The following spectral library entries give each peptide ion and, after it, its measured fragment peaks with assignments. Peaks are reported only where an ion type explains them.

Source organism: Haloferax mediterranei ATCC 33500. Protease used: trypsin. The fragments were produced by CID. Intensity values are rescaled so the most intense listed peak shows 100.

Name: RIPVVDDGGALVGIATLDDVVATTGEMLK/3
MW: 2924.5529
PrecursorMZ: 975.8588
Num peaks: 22
72.080 98 immonium V
86.096 100 immonium L/I
270.193 26 b2
455.237 41 b9++
577.296 35 y5
596.830 35 b12++
625.348 61 b13++
678.351 45 y6
681.887 78 b14++
717.410 70 b15++
758.925 78 b16-H2O++
767.927 48 b16++
779.394 33 y7
850.434 71 y8
949.508 61 y9
969.842 61 p-H2O+++
980.516 30 b10
1093.591 34 b11
1192.664 52 b12
1278.626 42 y12
1362.771 28 b14
1492.755 39 y14
Probability: 99%